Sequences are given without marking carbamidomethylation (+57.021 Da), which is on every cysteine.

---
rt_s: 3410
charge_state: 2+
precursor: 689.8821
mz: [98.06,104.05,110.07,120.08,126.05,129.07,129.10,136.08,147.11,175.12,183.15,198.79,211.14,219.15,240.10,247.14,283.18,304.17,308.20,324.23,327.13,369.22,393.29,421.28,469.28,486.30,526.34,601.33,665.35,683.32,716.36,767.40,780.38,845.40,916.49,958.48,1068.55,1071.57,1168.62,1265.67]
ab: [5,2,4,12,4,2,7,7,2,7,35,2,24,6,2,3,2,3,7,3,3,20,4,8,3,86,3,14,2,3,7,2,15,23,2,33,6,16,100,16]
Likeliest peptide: LPPLIEDDPITR - 99%
PTMs: none
Molecular formula: C62H103N15O20
Monoisotopic mass: 1377.7504 Da
Precursor error: -0.5 ppm
Bonds covered: 9 of 11
Fragment matches:
m/z 175.12: y1
m/z 183.15: a2
m/z 211.14: b2
m/z 308.20: b3
m/z 324.23: internal PLI
m/z 393.29: a4
m/z 421.28: b4
m/z 469.28: y4-17
m/z 486.30: y4
m/z 601.33: y5
m/z 665.35: internal PPLIED
m/z 683.32: internal PLIEDD
m/z 716.36: y6
m/z 845.40: y7
m/z 958.48: y8
m/z 1071.57: y9
m/z 1168.62: y10
m/z 1265.67: y11

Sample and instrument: Sampled organism(s): Schistosoma mansoni. The proteins underwent trypsin digestion.